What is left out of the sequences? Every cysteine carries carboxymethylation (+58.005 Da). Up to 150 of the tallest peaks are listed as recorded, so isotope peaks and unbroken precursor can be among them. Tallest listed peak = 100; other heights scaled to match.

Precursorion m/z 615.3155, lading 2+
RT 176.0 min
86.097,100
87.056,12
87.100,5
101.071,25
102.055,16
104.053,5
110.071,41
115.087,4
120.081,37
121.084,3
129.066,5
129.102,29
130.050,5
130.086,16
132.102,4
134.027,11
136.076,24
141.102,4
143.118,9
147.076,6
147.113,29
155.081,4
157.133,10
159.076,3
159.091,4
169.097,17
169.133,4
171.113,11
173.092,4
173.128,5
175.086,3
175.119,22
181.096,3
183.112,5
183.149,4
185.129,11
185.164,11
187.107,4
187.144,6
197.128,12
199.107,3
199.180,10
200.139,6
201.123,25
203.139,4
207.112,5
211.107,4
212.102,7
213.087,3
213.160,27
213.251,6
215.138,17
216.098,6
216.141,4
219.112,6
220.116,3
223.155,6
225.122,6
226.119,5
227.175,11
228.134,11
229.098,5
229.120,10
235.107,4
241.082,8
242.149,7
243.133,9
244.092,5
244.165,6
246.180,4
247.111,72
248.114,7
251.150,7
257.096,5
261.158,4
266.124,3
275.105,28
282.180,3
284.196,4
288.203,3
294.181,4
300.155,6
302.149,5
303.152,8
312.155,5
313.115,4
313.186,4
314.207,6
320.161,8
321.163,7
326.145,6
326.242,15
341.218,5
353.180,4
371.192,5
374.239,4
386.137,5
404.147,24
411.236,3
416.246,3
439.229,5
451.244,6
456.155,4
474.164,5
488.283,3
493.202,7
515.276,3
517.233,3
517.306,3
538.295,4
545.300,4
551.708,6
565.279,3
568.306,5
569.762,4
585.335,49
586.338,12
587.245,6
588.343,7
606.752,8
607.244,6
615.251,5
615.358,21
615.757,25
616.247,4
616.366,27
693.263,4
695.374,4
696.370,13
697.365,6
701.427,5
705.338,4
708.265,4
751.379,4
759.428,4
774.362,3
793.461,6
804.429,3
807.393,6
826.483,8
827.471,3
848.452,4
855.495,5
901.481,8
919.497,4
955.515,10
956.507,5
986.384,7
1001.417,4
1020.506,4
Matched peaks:
ion	m/z
y1 +K	147.113
y3 +NL	374.239
y4 +N	488.283
y5 +P	585.335
y7 +LQ	826.483
y8 +E	955.515
b2 +CL	275.105
b3 +E	404.147
b4 +L	517.233
y1-H2O	129.102
y1-NH3	130.086
y5-NH3	568.306
y6-NH3	696.370
b2-H2O	257.096
b3-H2O	386.137
a1	134.027
a2	247.111
internal PNN	326.145
internal ELQ-H2O	353.180
internal ELQ	371.192
internal PNNL	439.229
L/I immonium	86.097
N immonium	87.056
Q immonium	101.071
E immonium	102.055
L/I immonium M+1	87.100
a2 M+1	248.114
y5 M+1	586.338
Best candidate: CLELQPNNLK (90%)
Modified residues: only the fixed ones
Monoisotopic mass: 1228.6122 Da
Precursor error: +3.5 ppm
Bonds covered: 7 of 9
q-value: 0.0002
Neutral mass: 1228.616 Da
Residues whose order the peaks leave open: C1-L2, N8-L9

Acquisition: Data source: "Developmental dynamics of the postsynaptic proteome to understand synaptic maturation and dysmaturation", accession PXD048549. Organisms in this study: Callithrix jacchus and Mus musculus. Conditions of this sample: health: normal; time: adult; extract: postsynaptic density fraction. Protease used: trypsin. Precursors were fragmented using HCD; instrument: Q Exactive HF-X.